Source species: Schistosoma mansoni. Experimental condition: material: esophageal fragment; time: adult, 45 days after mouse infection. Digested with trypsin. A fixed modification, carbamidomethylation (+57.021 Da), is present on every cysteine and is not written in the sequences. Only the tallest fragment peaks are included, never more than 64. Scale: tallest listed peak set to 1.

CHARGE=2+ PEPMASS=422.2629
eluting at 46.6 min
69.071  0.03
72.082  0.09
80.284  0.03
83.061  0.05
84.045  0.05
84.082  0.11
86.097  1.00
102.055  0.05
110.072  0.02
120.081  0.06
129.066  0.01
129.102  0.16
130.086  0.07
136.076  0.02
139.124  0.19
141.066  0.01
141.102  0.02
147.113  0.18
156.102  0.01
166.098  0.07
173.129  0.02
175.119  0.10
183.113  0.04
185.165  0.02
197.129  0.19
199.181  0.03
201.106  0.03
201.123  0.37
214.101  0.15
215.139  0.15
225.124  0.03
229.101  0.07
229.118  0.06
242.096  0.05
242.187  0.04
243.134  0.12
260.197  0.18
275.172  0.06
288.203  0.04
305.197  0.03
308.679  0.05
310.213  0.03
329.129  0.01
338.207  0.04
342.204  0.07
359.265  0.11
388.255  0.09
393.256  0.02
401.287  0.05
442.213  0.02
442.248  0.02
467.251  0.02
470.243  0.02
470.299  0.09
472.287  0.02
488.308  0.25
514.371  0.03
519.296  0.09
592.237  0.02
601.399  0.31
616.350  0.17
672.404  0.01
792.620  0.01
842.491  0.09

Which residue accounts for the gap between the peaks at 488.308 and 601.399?
Spacing 113.091 -> leucine or isoleucine (L/I), residue mass 113.084.

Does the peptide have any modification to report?
No modifications to list.

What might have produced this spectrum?
ELIEVLK, firm

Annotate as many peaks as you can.
72.082 imm. V; 84.045 imm. E-18; 84.082 imm. K-17; 86.097 imm. L/I; 102.055 a1; 129.102 y1-18; 130.086 y1-17; 147.113 y1; 215.139 a2; 225.124 b2-18; 242.187 y2-18; 243.134 b2; 260.197 y2; 338.207 b3-18; 342.204 int IEV; 359.265 y3; 467.251 b4-18; 470.299 y4-18; 488.308 y4; 601.399 y5
Another precursor seems to contribute: DLPMLGAK/2 at m/z 422.73, with 229.118 b2; 275.172 y3; 388.255 y4; 519.296 y5; 616.350 y6